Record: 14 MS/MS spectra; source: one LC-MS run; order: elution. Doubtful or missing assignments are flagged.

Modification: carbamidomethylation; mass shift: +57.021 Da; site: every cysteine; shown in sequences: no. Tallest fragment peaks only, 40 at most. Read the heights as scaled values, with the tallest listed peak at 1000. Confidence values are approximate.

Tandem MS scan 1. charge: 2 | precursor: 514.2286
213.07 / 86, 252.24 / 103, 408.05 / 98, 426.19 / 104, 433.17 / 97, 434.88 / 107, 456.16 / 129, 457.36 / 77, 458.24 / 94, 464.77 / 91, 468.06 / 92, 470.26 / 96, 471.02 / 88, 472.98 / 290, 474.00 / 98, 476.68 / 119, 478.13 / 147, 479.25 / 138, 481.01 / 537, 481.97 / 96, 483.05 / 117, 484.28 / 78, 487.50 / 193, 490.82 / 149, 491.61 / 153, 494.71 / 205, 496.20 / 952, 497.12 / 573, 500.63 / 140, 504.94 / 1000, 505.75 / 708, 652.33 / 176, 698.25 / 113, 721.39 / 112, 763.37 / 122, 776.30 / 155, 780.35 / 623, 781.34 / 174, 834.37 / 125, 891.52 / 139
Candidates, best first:
* SCQDGYAVK (likely)
Peaks accounted for:
  504.94 parent-H2O++
  652.33 y6+
  763.37 y7-NH3+
  780.35 y7+
  781.34 y7+ 13C

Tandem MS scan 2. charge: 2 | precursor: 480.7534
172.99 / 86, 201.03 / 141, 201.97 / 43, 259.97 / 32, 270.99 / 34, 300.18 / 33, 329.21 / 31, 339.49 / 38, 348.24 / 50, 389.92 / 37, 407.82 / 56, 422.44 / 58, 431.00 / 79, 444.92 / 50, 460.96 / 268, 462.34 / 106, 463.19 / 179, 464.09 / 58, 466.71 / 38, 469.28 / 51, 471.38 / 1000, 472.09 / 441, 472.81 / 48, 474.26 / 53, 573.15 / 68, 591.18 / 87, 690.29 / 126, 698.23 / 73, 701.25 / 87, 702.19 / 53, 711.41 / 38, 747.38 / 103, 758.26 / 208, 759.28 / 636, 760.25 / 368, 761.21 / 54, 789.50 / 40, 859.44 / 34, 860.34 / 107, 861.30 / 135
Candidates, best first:
* GNVVEVSEK (likely)
Peaks accounted for:
  270.99 b3+
  462.34 y4+
  471.38 parent-H2O++
  573.15 y5-H2O+
  591.18 y5+
  690.29 y6+
  789.50 y7+

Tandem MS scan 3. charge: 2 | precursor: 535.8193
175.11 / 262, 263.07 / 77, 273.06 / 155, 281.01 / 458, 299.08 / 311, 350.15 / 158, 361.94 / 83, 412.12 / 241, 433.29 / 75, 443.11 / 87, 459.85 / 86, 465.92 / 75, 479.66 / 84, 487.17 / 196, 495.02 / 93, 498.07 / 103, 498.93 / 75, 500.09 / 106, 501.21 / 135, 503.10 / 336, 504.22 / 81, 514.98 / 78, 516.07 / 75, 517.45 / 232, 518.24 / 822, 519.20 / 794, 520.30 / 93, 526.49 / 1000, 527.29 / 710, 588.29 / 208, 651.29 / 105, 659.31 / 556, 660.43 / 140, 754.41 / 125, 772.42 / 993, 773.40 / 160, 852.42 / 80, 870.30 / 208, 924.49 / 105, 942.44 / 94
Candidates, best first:
* AKVEAGAAVVR (long shot)
* TSGKLQPLAR (long shot)
More than one sequence is compatible with the scan.
Peaks accounted for for the leading candidate:
  175.11 y1+
  281.01 b3-H2O+
  299.08 b3+
  526.49 parent-H2O++
  754.41 y8-H2O+
  772.42 y8+
  773.40 y8+ 13C

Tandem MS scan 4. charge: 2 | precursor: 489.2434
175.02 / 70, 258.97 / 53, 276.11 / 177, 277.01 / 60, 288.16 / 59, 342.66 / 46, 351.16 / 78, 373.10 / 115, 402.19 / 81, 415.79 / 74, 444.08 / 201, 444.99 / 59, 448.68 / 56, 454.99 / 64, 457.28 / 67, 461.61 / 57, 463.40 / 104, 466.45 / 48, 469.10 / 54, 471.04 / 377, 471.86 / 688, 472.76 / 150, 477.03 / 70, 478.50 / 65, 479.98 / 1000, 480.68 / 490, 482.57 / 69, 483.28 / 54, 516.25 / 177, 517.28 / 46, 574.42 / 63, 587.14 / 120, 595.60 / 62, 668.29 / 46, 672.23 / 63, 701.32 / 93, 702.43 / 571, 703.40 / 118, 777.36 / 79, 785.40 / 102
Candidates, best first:
* EFNANNIR (very likely)
Peaks accounted for:
  175.02 y1+
  258.97 b2-H2O+
  288.16 y2+
  351.16 y6++
  373.10 b3-H2O+
  402.19 y3+
  444.08 b4-H2O+
  444.99 b4-H2O+ 13C
  479.98 parent-H2O++
  516.25 y4+
  517.28 y4+ 13C
  587.14 y5+
  672.23 b6-H2O+
  701.32 y6+
  785.40 b7-H2O+

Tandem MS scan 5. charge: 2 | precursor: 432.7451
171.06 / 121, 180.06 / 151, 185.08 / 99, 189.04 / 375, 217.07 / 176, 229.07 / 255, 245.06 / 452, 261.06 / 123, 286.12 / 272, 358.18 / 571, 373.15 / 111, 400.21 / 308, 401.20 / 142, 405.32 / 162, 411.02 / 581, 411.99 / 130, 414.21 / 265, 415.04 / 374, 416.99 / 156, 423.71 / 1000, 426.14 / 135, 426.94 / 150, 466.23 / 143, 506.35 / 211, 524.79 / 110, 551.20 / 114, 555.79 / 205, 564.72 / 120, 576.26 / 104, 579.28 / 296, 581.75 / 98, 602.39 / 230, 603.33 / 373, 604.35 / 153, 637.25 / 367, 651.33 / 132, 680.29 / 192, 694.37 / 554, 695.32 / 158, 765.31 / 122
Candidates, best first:
* IATLGFDK (toss-up)
Peaks accounted for:
  185.08 b2+
  286.12 b3+
  423.71 parent-H2O++
  466.23 y4+
  579.28 y5+
  603.33 b6+
  604.35 b6+ 13C
  680.29 y6+

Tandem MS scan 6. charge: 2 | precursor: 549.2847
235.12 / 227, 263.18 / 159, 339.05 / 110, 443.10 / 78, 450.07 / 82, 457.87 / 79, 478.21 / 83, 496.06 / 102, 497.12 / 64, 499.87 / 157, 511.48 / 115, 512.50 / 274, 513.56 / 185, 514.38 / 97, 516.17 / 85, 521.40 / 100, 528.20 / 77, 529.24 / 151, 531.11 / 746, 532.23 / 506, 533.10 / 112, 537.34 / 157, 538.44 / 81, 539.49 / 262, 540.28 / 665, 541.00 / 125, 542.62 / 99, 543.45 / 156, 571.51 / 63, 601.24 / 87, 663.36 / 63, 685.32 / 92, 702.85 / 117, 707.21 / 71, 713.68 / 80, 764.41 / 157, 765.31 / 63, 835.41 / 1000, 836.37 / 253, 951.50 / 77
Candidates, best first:
* VYADQNLFK (very likely)
Peaks accounted for:
  235.12 a2+
  263.18 b2+
  499.87 y8++
  521.40 y4+
  540.28 parent-H2O++
  663.36 a6+
  764.41 y6+
  765.31 y6+ 13C
  835.41 y7+
  836.37 y7+ 13C
  951.50 b8+

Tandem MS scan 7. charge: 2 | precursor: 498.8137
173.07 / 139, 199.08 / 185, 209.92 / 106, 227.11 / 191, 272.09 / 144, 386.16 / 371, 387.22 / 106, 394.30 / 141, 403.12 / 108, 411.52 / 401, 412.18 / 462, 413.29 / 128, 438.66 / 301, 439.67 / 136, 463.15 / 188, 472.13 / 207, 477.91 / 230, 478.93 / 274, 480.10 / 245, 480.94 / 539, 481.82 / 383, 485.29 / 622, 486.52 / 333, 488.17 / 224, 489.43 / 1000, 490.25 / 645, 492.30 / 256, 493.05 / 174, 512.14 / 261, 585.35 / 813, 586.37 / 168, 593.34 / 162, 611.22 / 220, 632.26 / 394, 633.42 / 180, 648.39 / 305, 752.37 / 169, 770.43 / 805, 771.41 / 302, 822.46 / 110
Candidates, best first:
* ILGQPSLIR (likely)
Peaks accounted for:
  199.08 a2+
  227.11 b2+
  386.16 y7++
  412.18 b4+
  413.29 b4+ 13C
  488.17 y4+
  489.43 parent-H2O++
  492.30 b5-NH3+
  585.35 y5+
  586.37 y5+ 13C
  752.37 y7-H2O+
  770.43 y7+
  771.41 y7+ 13C
  822.46 b8+

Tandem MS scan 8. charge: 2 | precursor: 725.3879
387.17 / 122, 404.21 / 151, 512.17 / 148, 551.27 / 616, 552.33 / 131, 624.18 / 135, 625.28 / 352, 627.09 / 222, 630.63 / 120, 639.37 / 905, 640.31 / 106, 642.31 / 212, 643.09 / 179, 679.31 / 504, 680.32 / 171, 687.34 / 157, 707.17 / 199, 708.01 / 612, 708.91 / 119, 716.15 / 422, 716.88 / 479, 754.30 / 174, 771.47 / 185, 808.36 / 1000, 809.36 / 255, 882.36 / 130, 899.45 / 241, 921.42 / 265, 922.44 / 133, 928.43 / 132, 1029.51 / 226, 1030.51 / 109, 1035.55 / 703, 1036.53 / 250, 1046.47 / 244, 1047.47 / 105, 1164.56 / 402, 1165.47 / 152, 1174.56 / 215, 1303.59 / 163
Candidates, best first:
* M[Oxidation]QQFKPICLLR (likely)
Peaks accounted for:
  387.17 b3-NH3+
  404.21 b3+
  551.27 b4+
  552.33 b4+ 13C
  679.31 b5+
  680.32 b5+ 13C
  716.15 parent-H2O++
  754.30 y6-NH3+
  771.47 y6+
  899.45 y7+
  1029.51 y8-NH3+
  1030.51 y8-NH3+ 13C
  1046.47 y8+
  1047.47 y8+ 13C
  1174.56 y9+

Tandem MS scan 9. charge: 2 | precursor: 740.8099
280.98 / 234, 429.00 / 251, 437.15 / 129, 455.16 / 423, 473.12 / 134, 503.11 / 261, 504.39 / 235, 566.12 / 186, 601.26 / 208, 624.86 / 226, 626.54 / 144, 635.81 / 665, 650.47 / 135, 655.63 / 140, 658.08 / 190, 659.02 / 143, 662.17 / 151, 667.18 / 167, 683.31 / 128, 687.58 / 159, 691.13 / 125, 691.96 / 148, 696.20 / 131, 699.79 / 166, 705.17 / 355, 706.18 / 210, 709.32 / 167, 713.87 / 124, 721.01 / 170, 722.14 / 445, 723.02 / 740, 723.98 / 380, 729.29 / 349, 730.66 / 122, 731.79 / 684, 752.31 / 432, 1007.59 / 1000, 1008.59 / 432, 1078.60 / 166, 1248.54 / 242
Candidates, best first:
* [Gln->pyro-Glu]-QVPEEYPYKDDD (likely)
Peaks accounted for:
  437.15 b4+
  566.12 b5+
  635.81 y10++
  729.29 b6+
  731.79 parent-H2O++
  752.31 y6+

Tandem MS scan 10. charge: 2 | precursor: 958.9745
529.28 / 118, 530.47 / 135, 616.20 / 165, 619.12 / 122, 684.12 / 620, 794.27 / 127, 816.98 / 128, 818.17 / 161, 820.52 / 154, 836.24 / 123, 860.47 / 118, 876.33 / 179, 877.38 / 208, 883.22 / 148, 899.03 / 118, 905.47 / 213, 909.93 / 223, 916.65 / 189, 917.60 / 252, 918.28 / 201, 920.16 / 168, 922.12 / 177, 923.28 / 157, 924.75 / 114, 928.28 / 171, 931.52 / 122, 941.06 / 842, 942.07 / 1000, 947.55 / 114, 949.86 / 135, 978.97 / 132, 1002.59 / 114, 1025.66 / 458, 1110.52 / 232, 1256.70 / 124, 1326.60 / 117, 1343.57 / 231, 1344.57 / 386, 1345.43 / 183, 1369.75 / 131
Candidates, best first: unidentified

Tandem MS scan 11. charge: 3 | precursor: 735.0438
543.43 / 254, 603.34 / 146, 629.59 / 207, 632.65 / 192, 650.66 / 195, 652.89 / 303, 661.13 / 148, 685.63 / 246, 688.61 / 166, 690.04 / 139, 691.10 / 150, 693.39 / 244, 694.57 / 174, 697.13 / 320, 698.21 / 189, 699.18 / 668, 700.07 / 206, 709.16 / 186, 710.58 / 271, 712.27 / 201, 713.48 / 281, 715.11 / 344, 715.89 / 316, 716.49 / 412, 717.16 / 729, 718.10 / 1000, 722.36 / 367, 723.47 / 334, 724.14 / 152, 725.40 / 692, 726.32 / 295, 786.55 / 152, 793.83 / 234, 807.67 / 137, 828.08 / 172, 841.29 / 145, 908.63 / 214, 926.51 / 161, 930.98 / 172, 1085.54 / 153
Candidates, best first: unknown

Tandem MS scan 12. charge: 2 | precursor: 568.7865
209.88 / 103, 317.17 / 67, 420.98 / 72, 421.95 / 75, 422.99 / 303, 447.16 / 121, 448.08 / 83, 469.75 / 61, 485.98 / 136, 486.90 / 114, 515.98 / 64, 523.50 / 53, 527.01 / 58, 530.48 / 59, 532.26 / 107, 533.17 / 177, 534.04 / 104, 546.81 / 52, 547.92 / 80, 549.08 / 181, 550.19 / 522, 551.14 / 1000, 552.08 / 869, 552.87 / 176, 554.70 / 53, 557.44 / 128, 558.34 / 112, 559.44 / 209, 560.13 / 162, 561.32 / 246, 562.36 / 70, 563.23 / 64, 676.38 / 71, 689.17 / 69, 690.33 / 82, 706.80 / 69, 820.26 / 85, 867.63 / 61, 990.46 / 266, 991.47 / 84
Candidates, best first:
* [Gln->pyro-Glu]-QSFTELMGLK (very likely)
Peaks accounted for:
  317.17 y3+
  447.16 b4+
  469.75 y8++
  561.32 y5+
  562.36 y5+ 13C
  689.17 b6+
  690.33 y6+
  820.26 b7+
  990.46 b9+
  991.47 b9+ 13C

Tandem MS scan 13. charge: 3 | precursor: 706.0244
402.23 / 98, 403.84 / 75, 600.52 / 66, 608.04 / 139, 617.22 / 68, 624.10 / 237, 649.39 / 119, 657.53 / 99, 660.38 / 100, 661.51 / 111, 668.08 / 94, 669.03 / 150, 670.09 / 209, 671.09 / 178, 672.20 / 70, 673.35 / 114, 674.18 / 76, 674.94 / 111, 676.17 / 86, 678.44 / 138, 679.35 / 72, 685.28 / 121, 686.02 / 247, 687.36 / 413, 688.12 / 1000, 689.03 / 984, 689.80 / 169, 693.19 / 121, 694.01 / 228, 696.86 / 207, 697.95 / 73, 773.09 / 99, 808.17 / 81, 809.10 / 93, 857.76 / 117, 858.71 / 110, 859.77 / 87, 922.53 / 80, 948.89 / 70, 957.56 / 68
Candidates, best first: unidentified

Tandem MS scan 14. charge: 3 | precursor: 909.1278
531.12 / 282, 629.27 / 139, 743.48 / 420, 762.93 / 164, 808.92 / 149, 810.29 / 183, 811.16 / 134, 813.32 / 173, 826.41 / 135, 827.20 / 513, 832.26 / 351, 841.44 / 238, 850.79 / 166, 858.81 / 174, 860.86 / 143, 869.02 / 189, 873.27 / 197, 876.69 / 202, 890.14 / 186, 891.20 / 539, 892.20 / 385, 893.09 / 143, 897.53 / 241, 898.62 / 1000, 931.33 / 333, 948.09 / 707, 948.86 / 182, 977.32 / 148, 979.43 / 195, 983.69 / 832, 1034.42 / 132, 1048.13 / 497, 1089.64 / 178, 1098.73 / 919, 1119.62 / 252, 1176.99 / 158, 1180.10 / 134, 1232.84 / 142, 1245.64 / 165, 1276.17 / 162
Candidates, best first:
* [Acetyl]-MSIHFSSPVFTSRSAAFSGRGAQVR (likely)
Peaks accounted for:
  743.48 y7+
  813.32 y8-NH3+
  832.26 b7+
  890.14 y17-H2O++
  977.32 y9+
  1034.42 y20++
  1089.64 b20-H2O++
  1098.73 b20++
  1119.62 y11+
  1176.99 y22++
  1276.17 b24++

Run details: Digestion: trypsin. Fragmentation was done with CID. MS2 resolution: low (0.5 m/z tolerance).